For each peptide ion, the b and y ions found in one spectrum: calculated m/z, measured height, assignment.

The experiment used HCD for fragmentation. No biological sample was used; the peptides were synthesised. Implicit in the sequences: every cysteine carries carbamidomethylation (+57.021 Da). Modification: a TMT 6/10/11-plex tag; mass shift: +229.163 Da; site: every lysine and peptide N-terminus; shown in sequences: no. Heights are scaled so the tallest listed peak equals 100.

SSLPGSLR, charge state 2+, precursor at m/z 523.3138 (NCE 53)
BEGIN PEAKS
175.119; I=98 = y1+
288.203; I=11 = y2+
317.202; I=43 = b1+
375.235; I=5 = y3+
404.234; I=100 = b2+
432.257; I=4 = y4+
517.318; I=51 = b3+
529.309; I=16 = y5+
614.371; I=3 = b4+
642.393; I=2 = y6+
671.393; I=12 = b5+
729.425; I=2 = y7+
758.425; I=2 = b6+
END PEAKS

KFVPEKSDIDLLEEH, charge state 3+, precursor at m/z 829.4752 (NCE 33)
BEGIN PEAKS
156.077; I=100 = y1+
285.119; I=17 = y2+
294.218; I=3 = b1++
367.752; I=6 = b2++
414.162; I=13 = y3+
417.286; I=18 = b3++
465.812; I=1 = b4++
527.246; I=7 = y4+
587.428; I=12 = b1+
640.330; I=10 = y5+
708.963; I=7 = b6++
714.383; I=2 = y10++
752.479; I=3 = b7++
755.357; I=2 = y6+
809.992; I=41 = b8++
827.430; I=3 = y12++
833.565; I=17 = b3+
866.534; I=7 = b9++
868.441; I=4 = y7+
924.048; I=83 = b10++
980.590; I=29 = b11++
1037.132; I=25 = b12++
1059.660; I=2 = b5+
1101.653; I=33 = b13++
1166.174; I=40 = b14++
END PEAKS

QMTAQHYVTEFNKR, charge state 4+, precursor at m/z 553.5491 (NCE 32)
BEGIN PEAKS
120.081; I=3 = imm F
175.119; I=7 = y1+
358.229; I=7 = b1+
397.248; I=12 = y4++
461.769; I=2 = y5++
463.739; I=23 = b6++
474.928; I=28 = y9+++
489.269; I=7 = b2+
512.293; I=22 = y6++
541.293; I=2 = y11+++
545.271; I=9 = b7++
561.827; I=62 = y7++
590.317; I=15 = b3+
594.805; I=4 = b8++
643.359; I=100 = y8++
645.329; I=2 = b9++
661.354; I=23 = b4+
679.692; I=2 = b13+++
709.850; I=2 = b10++
711.888; I=39 = y9++
775.917; I=5 = y10++
789.413; I=48 = b5+
811.436; I=3 = y11++
861.960; I=2 = y12++
926.472; I=1 = b6+
927.480; I=3 = y13++
1023.578; I=3 = y6+
1122.647; I=2 = y7+
1285.710; I=1 = y8+
END PEAKS